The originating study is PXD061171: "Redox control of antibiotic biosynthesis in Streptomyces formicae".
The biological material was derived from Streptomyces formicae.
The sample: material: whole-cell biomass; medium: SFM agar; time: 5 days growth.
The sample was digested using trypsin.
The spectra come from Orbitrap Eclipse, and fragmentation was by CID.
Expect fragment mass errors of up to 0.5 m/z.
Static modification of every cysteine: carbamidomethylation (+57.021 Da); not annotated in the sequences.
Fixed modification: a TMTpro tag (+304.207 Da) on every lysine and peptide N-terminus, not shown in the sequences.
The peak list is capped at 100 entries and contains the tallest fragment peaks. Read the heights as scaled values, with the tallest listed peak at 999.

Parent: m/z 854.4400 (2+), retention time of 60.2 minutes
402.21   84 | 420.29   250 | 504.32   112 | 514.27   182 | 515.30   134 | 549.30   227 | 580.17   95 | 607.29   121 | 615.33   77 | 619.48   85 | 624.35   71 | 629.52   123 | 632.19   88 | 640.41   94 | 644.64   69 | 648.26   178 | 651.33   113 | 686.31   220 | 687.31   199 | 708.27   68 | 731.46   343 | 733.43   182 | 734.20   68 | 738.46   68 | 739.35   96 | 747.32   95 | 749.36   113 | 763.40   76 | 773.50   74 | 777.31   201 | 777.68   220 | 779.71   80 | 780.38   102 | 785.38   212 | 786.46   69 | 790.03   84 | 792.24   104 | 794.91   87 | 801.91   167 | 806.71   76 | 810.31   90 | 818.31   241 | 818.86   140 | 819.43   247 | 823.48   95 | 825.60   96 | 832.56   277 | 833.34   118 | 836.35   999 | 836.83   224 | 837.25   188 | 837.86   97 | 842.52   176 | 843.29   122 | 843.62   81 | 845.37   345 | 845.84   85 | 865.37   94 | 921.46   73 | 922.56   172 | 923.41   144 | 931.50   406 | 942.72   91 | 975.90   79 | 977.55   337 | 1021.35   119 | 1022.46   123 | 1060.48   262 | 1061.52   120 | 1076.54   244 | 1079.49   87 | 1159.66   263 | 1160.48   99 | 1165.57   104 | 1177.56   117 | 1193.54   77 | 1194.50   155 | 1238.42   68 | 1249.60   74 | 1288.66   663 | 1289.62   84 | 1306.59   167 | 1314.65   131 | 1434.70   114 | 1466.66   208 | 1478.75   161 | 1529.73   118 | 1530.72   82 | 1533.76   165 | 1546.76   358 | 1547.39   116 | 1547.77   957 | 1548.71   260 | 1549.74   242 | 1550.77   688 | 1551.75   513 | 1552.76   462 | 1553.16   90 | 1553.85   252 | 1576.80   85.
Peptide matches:
1. DEVEAEVTEQVR (0.99)
Modifications: only the fixed ones; Elemental formula: C65[13C]7H119N17[15N]2O28; Calculated monoisotopic mass: 1706.8647 Da; Intensity explained: 29%; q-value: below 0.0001; Protein match: Aromatic amino acid transport protein AroP (KY5_2757, A0A291Q8G2); Position in protein: 480-491; Species: Streptomyces formicae; Precursor neutral mass: 1706.865 Da; Order not fixed by the main ion series: A5-E6
Fragment assignments: 1288.66 is y11, 931.50 is y8, 845.37 is prec-H2O 2+, 731.46 is y6, 977.55 is b6, 1159.66 is y10, 1060.48 is y9, 420.29 is b1, 1076.54 is b7, 549.30 is b2, 777.31 is b4, 514.27 is y4-NH3, 648.26 is b3, 842.52 is y7-H2O, 1306.59 is b9, 1533.76 is b11, 1061.52 is y9 isotope, 1177.56 is b8, 1434.70 is b10, 749.36 is a4, 1160.48 is y10 isotope, 402.21 is y3, 1289.62 is y11 isotope, 615.33 is y5-NH3